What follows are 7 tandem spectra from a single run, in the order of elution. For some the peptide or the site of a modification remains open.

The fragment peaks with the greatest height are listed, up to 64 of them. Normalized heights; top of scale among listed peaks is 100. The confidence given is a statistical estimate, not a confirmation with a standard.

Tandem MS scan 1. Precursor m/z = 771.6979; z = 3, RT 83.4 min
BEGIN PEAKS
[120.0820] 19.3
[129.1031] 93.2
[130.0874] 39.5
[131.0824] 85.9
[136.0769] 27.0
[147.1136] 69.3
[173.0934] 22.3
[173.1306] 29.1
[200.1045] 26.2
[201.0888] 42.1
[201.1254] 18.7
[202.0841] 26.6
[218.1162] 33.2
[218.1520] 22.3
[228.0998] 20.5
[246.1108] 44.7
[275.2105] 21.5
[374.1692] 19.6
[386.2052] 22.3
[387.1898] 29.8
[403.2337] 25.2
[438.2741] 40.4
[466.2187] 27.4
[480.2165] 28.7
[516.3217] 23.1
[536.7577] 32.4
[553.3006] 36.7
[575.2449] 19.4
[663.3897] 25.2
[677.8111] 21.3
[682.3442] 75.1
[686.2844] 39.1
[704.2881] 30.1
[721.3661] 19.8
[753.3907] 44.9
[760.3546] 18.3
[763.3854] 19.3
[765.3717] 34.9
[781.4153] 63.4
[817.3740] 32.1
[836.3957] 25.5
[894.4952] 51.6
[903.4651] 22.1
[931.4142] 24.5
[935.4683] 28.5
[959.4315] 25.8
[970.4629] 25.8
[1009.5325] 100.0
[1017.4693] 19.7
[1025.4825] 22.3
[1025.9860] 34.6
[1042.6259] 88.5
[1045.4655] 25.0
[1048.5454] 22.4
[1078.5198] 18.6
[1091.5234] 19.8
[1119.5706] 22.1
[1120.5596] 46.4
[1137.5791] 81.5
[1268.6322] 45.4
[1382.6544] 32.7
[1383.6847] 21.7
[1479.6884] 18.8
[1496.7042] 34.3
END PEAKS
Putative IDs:
1) (cam)-TSQNSELNNMQDLVEDYKK, leaning, 70%
Matched peaks:
BEGIN PEAKS
[120.0820] 19.3 = none
[129.1031] 93.2 = y1-H2O
[130.0874] 39.5 = y1-NH3
[131.0824] 85.9 = a1
[136.0769] 27.0 = imm(Y)
[147.1136] 69.3 = y1
[173.0934] 22.3 = none
[173.1306] 29.1 = none
[200.1045] 26.2 = none
[201.0888] 42.1 = none
[201.1254] 18.7 = none
[202.0841] 26.6 = int. NS
[218.1162] 33.2 = a2
[218.1520] 22.3 = none
[228.0998] 20.5 = b2-H2O
[246.1108] 44.7 = b2
[275.2105] 21.5 = y2
[374.1692] 19.6 = b3
[386.2052] 22.3 = none
[387.1898] 29.8 = none
[403.2337] 25.2 = none
[438.2741] 40.4 = y3
[466.2187] 27.4 = none
[480.2165] 28.7 = none
[516.3217] 23.1 = none
[536.7577] 32.4 = none
[553.3006] 36.7 = y4
[575.2449] 19.4 = b5
[663.3897] 25.2 = none
[677.8111] 21.3 = none
[682.3442] 75.1 = y5
[686.2844] 39.1 = b6-H2O
[704.2881] 30.1 = b6
[721.3661] 19.8 = none
[753.3907] 44.9 = none
[760.3546] 18.3 = none
[763.3854] 19.3 = none
[765.3717] 34.9 = none
[781.4153] 63.4 = y6
[817.3740] 32.1 = b7
[836.3957] 25.5 = none
[894.4952] 51.6 = y7
[903.4651] 22.1 = none
[931.4142] 24.5 = b8
[935.4683] 28.5 = none
[959.4315] 25.8 = none
[970.4629] 25.8 = y16 2+
[1009.5325] 100.0 = y8
[1017.4693] 19.7 = a9
[1025.4825] 22.3 = y17-H2O 2+
[1025.9860] 34.6 = y17-NH3 2+
[1042.6259] 88.5 = none
[1045.4655] 25.0 = b9
[1048.5454] 22.4 = none
[1078.5198] 18.6 = none
[1091.5234] 19.8 = none
[1119.5706] 22.1 = y9-H2O
[1120.5596] 46.4 = y9-NH3
[1137.5791] 81.5 = y9
[1268.6322] 45.4 = y10
[1382.6544] 32.7 = y11
[1383.6847] 21.7 = none
[1479.6884] 18.8 = y12-NH3
[1496.7042] 34.3 = y12
END PEAKS

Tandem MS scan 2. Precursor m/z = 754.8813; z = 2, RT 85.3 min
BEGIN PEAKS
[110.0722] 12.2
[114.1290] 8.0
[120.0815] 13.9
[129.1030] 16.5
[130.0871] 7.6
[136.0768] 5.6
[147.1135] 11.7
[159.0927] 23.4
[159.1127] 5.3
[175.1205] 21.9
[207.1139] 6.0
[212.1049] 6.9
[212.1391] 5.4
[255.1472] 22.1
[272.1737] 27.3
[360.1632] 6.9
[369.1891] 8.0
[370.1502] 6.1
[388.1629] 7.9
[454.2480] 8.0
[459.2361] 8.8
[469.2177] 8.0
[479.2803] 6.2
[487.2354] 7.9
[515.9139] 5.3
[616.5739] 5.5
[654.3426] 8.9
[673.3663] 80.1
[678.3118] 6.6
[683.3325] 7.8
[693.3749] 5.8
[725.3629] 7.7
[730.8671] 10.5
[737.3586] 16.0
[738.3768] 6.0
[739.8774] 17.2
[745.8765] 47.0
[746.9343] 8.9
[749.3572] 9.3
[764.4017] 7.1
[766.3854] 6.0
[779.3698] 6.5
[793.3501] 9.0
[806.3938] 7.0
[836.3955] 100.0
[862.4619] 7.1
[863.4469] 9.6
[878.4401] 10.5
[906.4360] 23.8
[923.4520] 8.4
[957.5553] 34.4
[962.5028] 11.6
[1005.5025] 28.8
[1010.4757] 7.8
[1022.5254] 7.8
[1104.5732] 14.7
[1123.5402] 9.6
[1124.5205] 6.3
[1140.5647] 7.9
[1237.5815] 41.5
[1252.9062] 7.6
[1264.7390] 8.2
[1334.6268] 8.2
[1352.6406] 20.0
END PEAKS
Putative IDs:
1) GGSWVVIDSSINPR with a sodium ion in place of a proton (+21.982 Da) (unlocalised), fairly confident, 90%
Matched peaks:
BEGIN PEAKS
[110.0722] 12.2 = none
[114.1290] 8.0 = none
[120.0815] 13.9 = none
[129.1030] 16.5 = none
[130.0871] 7.6 = none
[136.0768] 5.6 = none
[147.1135] 11.7 = none
[159.0927] 23.4 = imm(W)
[159.1127] 5.3 = none
[175.1205] 21.9 = y1
[207.1139] 6.0 = none
[212.1049] 6.9 = int. NP
[212.1391] 5.4 = none
[255.1472] 22.1 = y2-NH3
[272.1737] 27.3 = y2
[360.1632] 6.9 = none
[369.1891] 8.0 = y3-NH3
[370.1502] 6.1 = b4-H2O
[388.1629] 7.9 = b4
[454.2480] 8.0 = none
[459.2361] 8.8 = a5
[469.2177] 8.0 = b5-H2O
[479.2803] 6.2 = none
[487.2354] 7.9 = b5
[515.9139] 5.3 = none
[616.5739] 5.5 = none
[654.3426] 8.9 = y11 2+
[673.3663] 80.1 = y6
[678.3118] 6.6 = none
[683.3325] 7.8 = none
[693.3749] 5.8 = none
[725.3629] 7.7 = none
[730.8671] 10.5 = none
[737.3586] 16.0 = none
[738.3768] 6.0 = none
[739.8774] 17.2 = none
[745.8765] 47.0 = parent-H2O 2+
[746.9343] 8.9 = none
[749.3572] 9.3 = none
[764.4017] 7.1 = none
[766.3854] 6.0 = none
[779.3698] 6.5 = none
[793.3501] 9.0 = y7-NH3
[806.3938] 7.0 = none
[836.3955] 100.0 = b8
[862.4619] 7.1 = none
[863.4469] 9.6 = none
[878.4401] 10.5 = none
[906.4360] 23.8 = y8-NH3
[923.4520] 8.4 = y8
[957.5553] 34.4 = none
[962.5028] 11.6 = none
[1005.5025] 28.8 = y9-NH3
[1010.4757] 7.8 = none
[1022.5254] 7.8 = y9
[1104.5732] 14.7 = y10-NH3
[1123.5402] 9.6 = b11
[1124.5205] 6.3 = none
[1140.5647] 7.9 = none
[1237.5815] 41.5 = b12
[1252.9062] 7.6 = none
[1264.7390] 8.2 = none
[1334.6268] 8.2 = b13
[1352.6406] 20.0 = none
END PEAKS

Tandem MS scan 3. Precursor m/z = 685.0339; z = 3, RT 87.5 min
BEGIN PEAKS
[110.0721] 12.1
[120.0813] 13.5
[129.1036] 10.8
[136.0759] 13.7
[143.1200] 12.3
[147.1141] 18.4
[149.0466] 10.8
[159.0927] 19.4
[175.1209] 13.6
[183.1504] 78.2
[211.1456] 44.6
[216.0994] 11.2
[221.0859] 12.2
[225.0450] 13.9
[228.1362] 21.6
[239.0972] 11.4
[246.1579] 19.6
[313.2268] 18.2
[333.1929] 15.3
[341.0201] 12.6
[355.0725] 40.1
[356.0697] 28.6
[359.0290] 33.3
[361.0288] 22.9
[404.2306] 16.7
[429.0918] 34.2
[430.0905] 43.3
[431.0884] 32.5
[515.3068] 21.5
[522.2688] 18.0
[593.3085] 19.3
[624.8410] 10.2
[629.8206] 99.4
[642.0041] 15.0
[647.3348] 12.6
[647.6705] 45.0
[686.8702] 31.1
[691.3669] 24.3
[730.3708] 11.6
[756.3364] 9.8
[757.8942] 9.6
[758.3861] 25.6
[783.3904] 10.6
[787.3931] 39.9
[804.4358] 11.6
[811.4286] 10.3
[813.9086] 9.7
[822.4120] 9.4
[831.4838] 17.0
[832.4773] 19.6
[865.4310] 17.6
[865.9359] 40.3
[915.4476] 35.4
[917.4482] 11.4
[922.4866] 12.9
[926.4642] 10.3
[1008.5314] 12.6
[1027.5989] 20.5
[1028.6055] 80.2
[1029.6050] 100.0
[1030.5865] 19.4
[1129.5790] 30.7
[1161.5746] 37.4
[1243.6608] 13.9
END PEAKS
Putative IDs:
1) IPLSQE(me)EITLQGHAFEAR, tentative, 45%
2) IPLSQEE(me)ITLQGHAFEAR, tentative, 45%
These differ only in where the modification sits.
Matched peaks (best match):
BEGIN PEAKS
[110.0721] 12.1 = imm(H)
[120.0813] 13.5 = imm(F)
[129.1036] 10.8 = none
[136.0759] 13.7 = none
[143.1200] 12.3 = none
[147.1141] 18.4 = none
[149.0466] 10.8 = none
[159.0927] 19.4 = none
[175.1209] 13.6 = y1
[183.1504] 78.2 = a2
[211.1456] 44.6 = b2
[216.0994] 11.2 = none
[221.0859] 12.2 = none
[225.0450] 13.9 = none
[228.1362] 21.6 = none
[239.0972] 11.4 = none
[246.1579] 19.6 = y2
[313.2268] 18.2 = none
[333.1929] 15.3 = none
[341.0201] 12.6 = none
[355.0725] 40.1 = none
[356.0697] 28.6 = none
[359.0290] 33.3 = none
[361.0288] 22.9 = none
[404.2306] 16.7 = none
[429.0918] 34.2 = none
[430.0905] 43.3 = none
[431.0884] 32.5 = none
[515.3068] 21.5 = none
[522.2688] 18.0 = y4
[593.3085] 19.3 = y5
[624.8410] 10.2 = none
[629.8206] 99.4 = none
[642.0041] 15.0 = none
[647.3348] 12.6 = y17 3+
[647.6705] 45.0 = none
[686.8702] 31.1 = none
[691.3669] 24.3 = none
[730.3708] 11.6 = y6
[756.3364] 9.8 = none
[757.8942] 9.6 = y13 2+
[758.3861] 25.6 = none
[783.3904] 10.6 = none
[787.3931] 39.9 = y7
[804.4358] 11.6 = none
[811.4286] 10.3 = b7
[813.9086] 9.7 = none
[822.4120] 9.4 = none
[831.4838] 17.0 = none
[832.4773] 19.6 = none
[865.4310] 17.6 = y15 2+
[865.9359] 40.3 = none
[915.4476] 35.4 = y8
[917.4482] 11.4 = none
[922.4866] 12.9 = none
[926.4642] 10.3 = none
[1008.5314] 12.6 = b9-NH3
[1027.5989] 20.5 = none
[1028.6055] 80.2 = none
[1029.6050] 100.0 = none
[1030.5865] 19.4 = none
[1129.5790] 30.7 = y10
[1161.5746] 37.4 = none
[1243.6608] 13.9 = none
END PEAKS

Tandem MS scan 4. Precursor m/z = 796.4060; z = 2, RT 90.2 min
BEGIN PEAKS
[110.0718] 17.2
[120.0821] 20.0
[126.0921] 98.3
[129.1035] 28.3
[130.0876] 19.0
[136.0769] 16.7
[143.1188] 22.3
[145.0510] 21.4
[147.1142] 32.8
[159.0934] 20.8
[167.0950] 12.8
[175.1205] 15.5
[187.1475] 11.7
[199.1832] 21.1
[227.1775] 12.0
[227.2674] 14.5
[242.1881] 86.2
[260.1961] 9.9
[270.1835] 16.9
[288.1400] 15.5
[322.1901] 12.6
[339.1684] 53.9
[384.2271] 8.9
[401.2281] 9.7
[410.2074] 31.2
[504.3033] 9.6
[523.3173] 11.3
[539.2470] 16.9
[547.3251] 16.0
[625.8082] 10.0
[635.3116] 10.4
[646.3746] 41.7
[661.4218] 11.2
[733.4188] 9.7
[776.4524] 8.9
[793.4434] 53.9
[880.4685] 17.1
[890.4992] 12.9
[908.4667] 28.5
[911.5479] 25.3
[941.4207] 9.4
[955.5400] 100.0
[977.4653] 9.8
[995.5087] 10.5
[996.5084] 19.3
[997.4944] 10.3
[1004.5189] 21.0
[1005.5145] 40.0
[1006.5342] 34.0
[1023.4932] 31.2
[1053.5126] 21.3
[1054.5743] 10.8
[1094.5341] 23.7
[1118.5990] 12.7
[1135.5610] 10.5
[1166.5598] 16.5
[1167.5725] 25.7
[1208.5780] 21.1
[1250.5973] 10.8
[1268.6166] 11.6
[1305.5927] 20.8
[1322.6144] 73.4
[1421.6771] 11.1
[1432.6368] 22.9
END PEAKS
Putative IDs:
1) K(ac)VNNADDFPNLFR, tentative, 50%
2) (ac)-KVNNADDFPNLFR, doubtful, 35%
These differ only in where the modification sits.
Matched peaks (best match):
BEGIN PEAKS
[110.0718] 17.2 = none
[120.0821] 20.0 = imm(F)
[126.0921] 98.3 = imm(K(ac)-NH3)
[129.1035] 28.3 = none
[130.0876] 19.0 = none
[136.0769] 16.7 = none
[143.1188] 22.3 = a1
[145.0510] 21.4 = none
[147.1142] 32.8 = none
[159.0934] 20.8 = none
[167.0950] 12.8 = none
[175.1205] 15.5 = y1
[187.1475] 11.7 = none
[199.1832] 21.1 = none
[227.1775] 12.0 = none
[227.2674] 14.5 = none
[242.1881] 86.2 = a2
[260.1961] 9.9 = none
[270.1835] 16.9 = b2
[288.1400] 15.5 = none
[322.1901] 12.6 = y2
[339.1684] 53.9 = none
[384.2271] 8.9 = b3
[401.2281] 9.7 = none
[410.2074] 31.2 = none
[504.3033] 9.6 = none
[523.3173] 11.3 = none
[539.2470] 16.9 = none
[547.3251] 16.0 = none
[625.8082] 10.0 = none
[635.3116] 10.4 = none
[646.3746] 41.7 = y5
[661.4218] 11.2 = none
[733.4188] 9.7 = none
[776.4524] 8.9 = none
[793.4434] 53.9 = y6
[880.4685] 17.1 = none
[890.4992] 12.9 = none
[908.4667] 28.5 = y7
[911.5479] 25.3 = none
[941.4207] 9.4 = none
[955.5400] 100.0 = none
[977.4653] 9.8 = none
[995.5087] 10.5 = none
[996.5084] 19.3 = none
[997.4944] 10.3 = none
[1004.5189] 21.0 = none
[1005.5145] 40.0 = none
[1006.5342] 34.0 = none
[1023.4932] 31.2 = y8
[1053.5126] 21.3 = none
[1054.5743] 10.8 = none
[1094.5341] 23.7 = y9
[1118.5990] 12.7 = none
[1135.5610] 10.5 = none
[1166.5598] 16.5 = none
[1167.5725] 25.7 = none
[1208.5780] 21.1 = y10
[1250.5973] 10.8 = none
[1268.6166] 11.6 = none
[1305.5927] 20.8 = y11-NH3
[1322.6144] 73.4 = y11
[1421.6771] 11.1 = y12
[1432.6368] 22.9 = none
END PEAKS

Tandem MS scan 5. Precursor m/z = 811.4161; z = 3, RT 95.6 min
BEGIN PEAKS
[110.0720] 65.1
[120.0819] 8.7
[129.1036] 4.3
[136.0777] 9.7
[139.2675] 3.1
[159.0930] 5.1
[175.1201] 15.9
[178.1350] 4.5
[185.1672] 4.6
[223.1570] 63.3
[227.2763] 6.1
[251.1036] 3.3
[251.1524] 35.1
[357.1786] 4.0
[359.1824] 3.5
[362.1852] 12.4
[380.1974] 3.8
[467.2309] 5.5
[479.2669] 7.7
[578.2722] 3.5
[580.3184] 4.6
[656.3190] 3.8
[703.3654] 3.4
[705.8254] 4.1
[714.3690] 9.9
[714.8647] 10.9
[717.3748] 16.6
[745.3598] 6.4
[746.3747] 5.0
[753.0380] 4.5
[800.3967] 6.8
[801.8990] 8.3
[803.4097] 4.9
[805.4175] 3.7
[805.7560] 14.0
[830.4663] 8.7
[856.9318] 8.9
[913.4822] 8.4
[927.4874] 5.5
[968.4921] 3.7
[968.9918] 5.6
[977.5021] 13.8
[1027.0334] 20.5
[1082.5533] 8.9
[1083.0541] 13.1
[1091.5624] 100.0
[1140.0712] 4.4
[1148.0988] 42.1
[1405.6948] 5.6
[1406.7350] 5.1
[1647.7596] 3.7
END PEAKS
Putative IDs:
1) HIEVQILGDQYGNILHLYER and a sodium ion in place of a proton (+21.982 Da), position not fixed by the fragments, fairly confident, 90%
Matched peaks:
BEGIN PEAKS
[110.0720] 65.1 = imm(H)
[120.0819] 8.7 = none
[129.1036] 4.3 = none
[136.0777] 9.7 = imm(Y)
[139.2675] 3.1 = none
[159.0930] 5.1 = none
[175.1201] 15.9 = y1
[178.1350] 4.5 = none
[185.1672] 4.6 = none
[223.1570] 63.3 = a2
[227.2763] 6.1 = none
[251.1036] 3.3 = none
[251.1524] 35.1 = b2
[357.1786] 4.0 = int. EVQ
[359.1824] 3.5 = y5 2+
[362.1852] 12.4 = b3-H2O
[380.1974] 3.8 = b3
[467.2309] 5.5 = y3
[479.2669] 7.7 = b4
[578.2722] 3.5 = none
[580.3184] 4.6 = y4
[656.3190] 3.8 = none
[703.3654] 3.4 = y11 2+
[705.8254] 4.1 = none
[714.3690] 9.9 = none
[714.8647] 10.9 = none
[717.3748] 16.6 = y5
[745.3598] 6.4 = b13 2+
[746.3747] 5.0 = none
[753.0380] 4.5 = none
[800.3967] 6.8 = y13 2+
[801.8990] 8.3 = b14 2+
[803.4097] 4.9 = none
[805.4175] 3.7 = parent-H2O 3+
[805.7560] 14.0 = parent-NH3 3+
[830.4663] 8.7 = y6
[856.9318] 8.9 = y14 2+
[913.4822] 8.4 = y15 2+
[927.4874] 5.5 = none
[968.4921] 3.7 = y16-H2O 2+
[968.9918] 5.6 = y16-NH3 2+
[977.5021] 13.8 = y16 2+
[1027.0334] 20.5 = y17 2+
[1082.5533] 8.9 = y18-H2O 2+
[1083.0541] 13.1 = y18-NH3 2+
[1091.5624] 100.0 = y18 2+
[1140.0712] 4.4 = none
[1148.0988] 42.1 = y19 2+
[1405.6948] 5.6 = none
[1406.7350] 5.1 = none
[1647.7596] 3.7 = none
END PEAKS

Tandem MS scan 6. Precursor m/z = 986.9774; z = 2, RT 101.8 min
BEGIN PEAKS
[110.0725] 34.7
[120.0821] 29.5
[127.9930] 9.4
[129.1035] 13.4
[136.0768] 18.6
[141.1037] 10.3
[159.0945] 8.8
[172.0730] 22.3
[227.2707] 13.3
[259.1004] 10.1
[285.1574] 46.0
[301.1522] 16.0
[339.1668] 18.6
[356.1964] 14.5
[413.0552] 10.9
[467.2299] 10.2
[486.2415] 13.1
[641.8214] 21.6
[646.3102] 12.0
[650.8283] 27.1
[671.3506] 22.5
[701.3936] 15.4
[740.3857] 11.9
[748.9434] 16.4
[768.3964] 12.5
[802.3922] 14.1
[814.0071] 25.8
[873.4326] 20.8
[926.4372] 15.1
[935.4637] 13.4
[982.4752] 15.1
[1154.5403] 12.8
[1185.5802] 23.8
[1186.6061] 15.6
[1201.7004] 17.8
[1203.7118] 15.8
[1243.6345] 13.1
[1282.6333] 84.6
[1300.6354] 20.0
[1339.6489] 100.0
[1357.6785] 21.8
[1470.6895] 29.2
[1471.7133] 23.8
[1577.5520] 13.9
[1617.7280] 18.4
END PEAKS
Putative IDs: unidentified

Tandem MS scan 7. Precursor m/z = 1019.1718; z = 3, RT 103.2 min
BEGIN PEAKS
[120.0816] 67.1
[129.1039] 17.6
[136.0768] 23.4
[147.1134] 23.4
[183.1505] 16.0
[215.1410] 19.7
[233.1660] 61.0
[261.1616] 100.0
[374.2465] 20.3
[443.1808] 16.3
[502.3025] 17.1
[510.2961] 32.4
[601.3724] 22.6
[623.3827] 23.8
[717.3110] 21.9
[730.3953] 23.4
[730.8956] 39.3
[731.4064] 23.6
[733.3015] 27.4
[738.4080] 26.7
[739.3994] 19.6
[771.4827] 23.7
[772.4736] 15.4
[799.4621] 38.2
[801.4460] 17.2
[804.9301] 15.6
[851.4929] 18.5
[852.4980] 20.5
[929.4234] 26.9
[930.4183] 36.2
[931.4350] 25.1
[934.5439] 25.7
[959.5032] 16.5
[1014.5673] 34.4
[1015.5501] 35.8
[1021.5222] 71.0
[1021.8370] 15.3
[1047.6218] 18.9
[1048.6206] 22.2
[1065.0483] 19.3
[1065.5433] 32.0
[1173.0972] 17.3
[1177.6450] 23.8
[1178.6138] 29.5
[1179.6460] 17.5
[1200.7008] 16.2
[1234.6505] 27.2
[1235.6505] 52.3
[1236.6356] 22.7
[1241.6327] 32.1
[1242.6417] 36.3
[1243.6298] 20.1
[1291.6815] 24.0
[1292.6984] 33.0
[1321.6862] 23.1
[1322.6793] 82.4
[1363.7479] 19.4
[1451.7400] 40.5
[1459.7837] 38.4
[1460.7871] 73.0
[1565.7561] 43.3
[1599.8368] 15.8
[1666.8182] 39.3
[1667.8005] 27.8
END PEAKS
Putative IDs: unidentified

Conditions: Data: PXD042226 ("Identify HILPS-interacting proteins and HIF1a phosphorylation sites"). The material is from Homo sapiens. The sample: material: RNA pull-down eluate; treatment: bait: biotinylated antisense HILPS RNA (control). The enzyme used for digestion was trypsin. Mass spectrometer Q Exactive, fragmentation HCD.